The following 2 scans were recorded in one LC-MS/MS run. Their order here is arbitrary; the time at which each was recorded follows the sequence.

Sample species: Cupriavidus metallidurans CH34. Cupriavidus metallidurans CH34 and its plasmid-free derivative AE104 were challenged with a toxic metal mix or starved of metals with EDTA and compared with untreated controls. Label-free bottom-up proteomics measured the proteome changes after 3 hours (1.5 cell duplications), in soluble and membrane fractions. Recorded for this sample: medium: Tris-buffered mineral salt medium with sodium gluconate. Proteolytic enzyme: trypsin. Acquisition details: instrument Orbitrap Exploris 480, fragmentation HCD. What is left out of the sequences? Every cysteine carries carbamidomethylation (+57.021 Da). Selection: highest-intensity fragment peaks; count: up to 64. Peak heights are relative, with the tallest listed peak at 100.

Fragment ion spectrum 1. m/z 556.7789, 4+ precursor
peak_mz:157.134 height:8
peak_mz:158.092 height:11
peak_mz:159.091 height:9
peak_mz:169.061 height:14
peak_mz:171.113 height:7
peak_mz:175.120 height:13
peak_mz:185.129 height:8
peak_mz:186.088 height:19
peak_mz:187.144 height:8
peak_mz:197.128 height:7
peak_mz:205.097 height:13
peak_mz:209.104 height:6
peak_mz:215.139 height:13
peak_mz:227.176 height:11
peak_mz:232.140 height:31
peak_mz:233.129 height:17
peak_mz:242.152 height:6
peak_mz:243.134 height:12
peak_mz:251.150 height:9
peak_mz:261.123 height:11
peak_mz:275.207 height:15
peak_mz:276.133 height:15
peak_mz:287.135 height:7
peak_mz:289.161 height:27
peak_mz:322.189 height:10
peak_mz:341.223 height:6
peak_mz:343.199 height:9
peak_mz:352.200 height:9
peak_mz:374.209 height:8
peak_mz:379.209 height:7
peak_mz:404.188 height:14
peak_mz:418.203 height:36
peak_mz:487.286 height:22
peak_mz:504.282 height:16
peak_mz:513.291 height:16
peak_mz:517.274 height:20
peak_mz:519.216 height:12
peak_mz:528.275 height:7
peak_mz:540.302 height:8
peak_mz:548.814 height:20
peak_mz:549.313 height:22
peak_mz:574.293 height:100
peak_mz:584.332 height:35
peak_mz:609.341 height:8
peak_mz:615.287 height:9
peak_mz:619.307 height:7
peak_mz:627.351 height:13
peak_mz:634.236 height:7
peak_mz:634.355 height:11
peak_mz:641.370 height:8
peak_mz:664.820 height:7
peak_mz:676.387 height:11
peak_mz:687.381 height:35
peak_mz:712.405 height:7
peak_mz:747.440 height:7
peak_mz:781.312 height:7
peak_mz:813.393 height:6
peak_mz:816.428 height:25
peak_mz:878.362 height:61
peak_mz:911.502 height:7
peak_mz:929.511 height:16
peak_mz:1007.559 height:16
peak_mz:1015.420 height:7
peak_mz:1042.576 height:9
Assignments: y1 +R = 175.120, y2 +G = 232.140, y4 +GN[Deamidated] = 404.188, y5 +D = 519.216, y6 +D = 634.236, y7 +F = 781.312, y8 +P = 878.362, y9 +H = 1015.420, y11^2+ +TL = 615.287, y12^2+ +V = 664.820, b3 +AGL = 242.152, y1-NH3 = 158.092, internal-LAH = 322.189, internal-TLH = 352.200, internal-GLAH = 379.209, imm W = 159.091
ID: AGLAHLWFVTLHPFDDGN[Deamidated]GR [95%]
RT (min): 133.4

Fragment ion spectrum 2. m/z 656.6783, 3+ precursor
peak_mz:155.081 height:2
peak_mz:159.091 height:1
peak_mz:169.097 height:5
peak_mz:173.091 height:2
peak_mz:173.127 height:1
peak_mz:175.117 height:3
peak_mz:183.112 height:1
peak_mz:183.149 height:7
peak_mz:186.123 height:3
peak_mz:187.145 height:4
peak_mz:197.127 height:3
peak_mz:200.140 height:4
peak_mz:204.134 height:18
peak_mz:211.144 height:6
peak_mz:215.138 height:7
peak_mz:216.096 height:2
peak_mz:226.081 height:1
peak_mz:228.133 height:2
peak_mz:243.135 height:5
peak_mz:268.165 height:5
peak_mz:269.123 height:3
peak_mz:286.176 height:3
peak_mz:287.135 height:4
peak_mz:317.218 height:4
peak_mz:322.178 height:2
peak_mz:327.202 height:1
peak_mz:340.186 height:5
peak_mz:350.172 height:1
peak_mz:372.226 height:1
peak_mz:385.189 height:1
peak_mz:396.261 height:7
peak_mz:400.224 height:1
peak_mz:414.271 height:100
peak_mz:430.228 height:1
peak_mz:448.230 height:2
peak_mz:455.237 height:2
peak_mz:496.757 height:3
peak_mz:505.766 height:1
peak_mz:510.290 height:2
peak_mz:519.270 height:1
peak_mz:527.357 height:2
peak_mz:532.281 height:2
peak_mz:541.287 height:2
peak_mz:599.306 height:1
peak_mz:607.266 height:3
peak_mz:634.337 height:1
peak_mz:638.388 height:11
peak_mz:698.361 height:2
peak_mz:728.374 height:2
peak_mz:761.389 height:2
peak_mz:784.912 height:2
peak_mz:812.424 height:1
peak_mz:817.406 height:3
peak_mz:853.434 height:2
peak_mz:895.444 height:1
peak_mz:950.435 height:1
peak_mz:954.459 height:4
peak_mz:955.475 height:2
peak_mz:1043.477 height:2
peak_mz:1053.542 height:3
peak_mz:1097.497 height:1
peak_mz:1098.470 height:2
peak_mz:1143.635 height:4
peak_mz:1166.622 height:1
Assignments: y2 +GK = 204.134, y4 +PE = 430.228, y9 = 954.459, y10 +V = 1053.542, y11 +L = 1166.622, y12^2+ +T = 634.337, y14^2+ +GM = 728.374, y15^2+ +L = 784.912, b2 +AT = 173.091, b3 +N = 287.135, b4 +I = 400.224, y2-H2O = 186.123, y7-NH3^2+ = 350.172, b2-H2O = 155.081, b3-H2O = 269.123, b15-NH3^2+ = 761.389, a4 = 372.226
ID: ATNILGMTLVTHQTGPEGK [98%]
RT (min): 86.3